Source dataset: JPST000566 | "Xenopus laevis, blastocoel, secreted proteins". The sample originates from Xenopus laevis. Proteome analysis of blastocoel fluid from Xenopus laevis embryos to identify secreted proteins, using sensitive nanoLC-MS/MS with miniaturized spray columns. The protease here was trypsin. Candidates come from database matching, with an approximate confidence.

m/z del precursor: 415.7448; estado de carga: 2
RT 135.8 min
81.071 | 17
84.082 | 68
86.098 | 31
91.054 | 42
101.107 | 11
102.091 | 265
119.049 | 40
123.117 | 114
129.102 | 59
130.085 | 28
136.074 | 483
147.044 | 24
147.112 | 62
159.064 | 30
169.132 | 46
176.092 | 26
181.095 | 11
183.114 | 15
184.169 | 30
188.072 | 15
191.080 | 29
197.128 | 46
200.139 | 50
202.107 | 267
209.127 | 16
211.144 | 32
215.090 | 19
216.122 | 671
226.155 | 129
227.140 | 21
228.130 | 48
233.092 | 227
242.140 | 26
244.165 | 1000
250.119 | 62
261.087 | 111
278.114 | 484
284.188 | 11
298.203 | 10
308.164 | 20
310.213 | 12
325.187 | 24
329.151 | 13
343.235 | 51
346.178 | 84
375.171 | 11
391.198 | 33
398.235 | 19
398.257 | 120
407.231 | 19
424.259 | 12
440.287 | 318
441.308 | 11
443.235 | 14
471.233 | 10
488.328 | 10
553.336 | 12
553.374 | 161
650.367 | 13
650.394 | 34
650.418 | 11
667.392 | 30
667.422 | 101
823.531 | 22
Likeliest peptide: YNIPVPK
Assignment confidence: 99%
Lower-ranked matches: -
Chemical formula: C40H63N9O10 | Monoisotopic mass: 829.4698 Da | Matched intensity: 61% | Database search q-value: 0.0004 | Order not fixed by the main ion series: none
Identified fragments: {"immonium K-NH3": 84.082, "immonium L/I": 86.098, "immonium K": 101.107, "y1-H2O": 129.102, "y1-NH3": 130.085, "immonium Y": 136.074, "y1": 147.112, "internal PV-CO": 169.132, "internal PV": 197.128, "internal NI-CO": 200.139, "internal IP": 211.144, "y2-H2O": 226.155, "y2-NH3": 227.140, "internal NI": 228.130, "y2": 244.165, "a2": 250.119, "b2-NH3": 261.087, "b2": 278.114, "internal IPV": 310.213, "internal NIP": 325.187, "y3": 343.235, "b3": 391.198, "parent-NH3++": 407.231, "internal NIPV": 424.259, "y4": 440.287, "b4-NH3": 471.233, "y5": 553.374, "y6-NH3": 650.394, "y6": 667.422}